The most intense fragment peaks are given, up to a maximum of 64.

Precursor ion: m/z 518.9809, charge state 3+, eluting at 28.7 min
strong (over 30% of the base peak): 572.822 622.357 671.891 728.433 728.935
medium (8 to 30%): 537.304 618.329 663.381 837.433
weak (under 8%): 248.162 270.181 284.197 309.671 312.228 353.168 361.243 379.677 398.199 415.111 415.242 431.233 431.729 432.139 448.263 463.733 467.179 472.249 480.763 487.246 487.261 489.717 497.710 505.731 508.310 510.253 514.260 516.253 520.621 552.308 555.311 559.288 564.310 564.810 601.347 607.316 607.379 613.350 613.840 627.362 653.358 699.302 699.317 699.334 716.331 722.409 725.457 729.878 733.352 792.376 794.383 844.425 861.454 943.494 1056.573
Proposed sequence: VLVVALVKDEASRR
Certainty: 0.99
Modifications: none; Chemical formula: C68H123N21O20; Theoretical neutral mass: 1553.9253 Da; Precursor mass error: -2.9 ppm; Explained intensity: 77%; Bond coverage: 9 of 13; Residues whose order the peaks leave open: E10-R14
Assigned peaks: 270.181 [internal VVA]; 284.197 [internal VAL]; 309.671 [y5^2]; 312.228 [b3]; 415.242 [y11^3]; 431.233 [y7^2]; 448.263 [y12^3]; 472.249 [y8-NH3^2]; 480.763 [y8^2]; 537.304 [y9^2]; 564.310 [y10-NH3^2]; 564.810 [y10-NH3^2+i]; 572.822 [y10^2]; 613.350 [y11-H2O^2]; 613.840 [y11-NH3^2]; 618.329 [y5]; 622.357 [y11^2]; 663.381 [y12-NH3^2]; 671.891 [y12^2]; 716.331 [y6-NH3]; 728.433 [y13^2]; 728.935 [y13^2+i]; 733.352 [y6]; 844.425 [y7-NH3]; 861.454 [y7]; 943.494 [y8-NH3]; 1056.573 [y9-NH3]

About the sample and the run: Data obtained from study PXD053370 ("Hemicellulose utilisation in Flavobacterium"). The material is from Flavobacterium sp. F52. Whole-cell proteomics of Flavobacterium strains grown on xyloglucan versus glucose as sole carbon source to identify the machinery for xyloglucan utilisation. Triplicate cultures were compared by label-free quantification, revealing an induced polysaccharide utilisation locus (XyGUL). Sample details: strain: DSM2064 (UW101); material: whole cells; medium: minimal A medium with glucose. Proteins were proteolysed with trypsin. Spectrometer: Orbitrap Fusion.